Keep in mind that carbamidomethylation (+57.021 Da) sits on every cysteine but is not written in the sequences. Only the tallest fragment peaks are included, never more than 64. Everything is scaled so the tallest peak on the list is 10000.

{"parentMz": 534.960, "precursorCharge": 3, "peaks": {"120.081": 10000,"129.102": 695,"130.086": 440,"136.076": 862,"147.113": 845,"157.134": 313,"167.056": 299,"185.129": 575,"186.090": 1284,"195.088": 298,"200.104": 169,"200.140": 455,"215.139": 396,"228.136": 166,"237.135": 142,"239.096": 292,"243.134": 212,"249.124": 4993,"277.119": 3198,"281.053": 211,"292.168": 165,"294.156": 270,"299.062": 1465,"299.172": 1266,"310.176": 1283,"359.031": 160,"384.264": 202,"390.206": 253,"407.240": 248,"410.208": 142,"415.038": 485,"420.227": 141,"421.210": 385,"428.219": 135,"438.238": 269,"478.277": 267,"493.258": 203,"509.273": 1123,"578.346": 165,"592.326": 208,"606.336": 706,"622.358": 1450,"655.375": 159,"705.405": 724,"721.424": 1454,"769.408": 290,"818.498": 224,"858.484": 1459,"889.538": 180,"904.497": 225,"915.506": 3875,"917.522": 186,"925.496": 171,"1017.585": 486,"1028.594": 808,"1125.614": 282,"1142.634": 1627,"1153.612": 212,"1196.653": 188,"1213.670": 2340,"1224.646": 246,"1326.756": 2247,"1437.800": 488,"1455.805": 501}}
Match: FELANIGHVIAQYK
ID confidence: 99%
Chemical formula: C75H115N19O20
Theoretical neutral mass: 1601.8566 Da
Explained intensity: 85%
Bond coverage: 13 of 13
Measured neutral mass: 1601.858 Da
Order not fixed by the main ion series: none
Ion assignments:
120.081,Imm-F
129.102,y_1-H2O
130.086,y_1-NH3
136.076,Imm-Y
147.113,y_1
157.134,LA-CO internal
185.129,LA internal
186.090,AN internal
195.088,GH internal
200.104,AQ internal
200.140,NI-CO internal
215.139,EL-CO internal
228.136,NI internal
237.135,HV internal
243.134,EL internal
249.124,a_2
277.119,b_2
292.168,y_2-H2O
294.156,GHV internal
299.172,LAN internal
310.176,y_2
390.206,b_3
407.240,IGHV internal
420.227,y_3-H2O
421.210,y_3-NH3
438.238,y_3
509.273,y_4
622.358,y_5
721.424,y_6
858.484,y_7
915.506,y_8
1028.594,y_9
1125.614,y_10-NH3
1142.634,y_10
1196.653,y_11-NH3
1213.670,y_11
1326.756,y_12
1437.800,y_13-H2O
1455.805,y_13

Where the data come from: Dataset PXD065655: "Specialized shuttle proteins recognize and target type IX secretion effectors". The sample is from Flavobacterium johnsoniae. Cells cross-linked with DSSO, lysed in DDM, anti-GFP agarose pull-down, short SDS-PAGE stacking, in-gel trypsin digest; nanoLC C18 50 cm, Q Exactive Plus, data-dependent top-10 HCD, label-free quantification. Sample conditions: strain: CJ1827 (streptomycin-resistant derivative of ATCC 17061); material: cell lysate; medium: Casitone Yeast Extract (CYE); extract: anti-GFP co-immunoprecipitation after DSSO cross-linking. Cleaved with trypsin. Recorded on Q Exactive Plus. Fragment peaks have been charge-reduced to 1+ wherever their charge could be determined.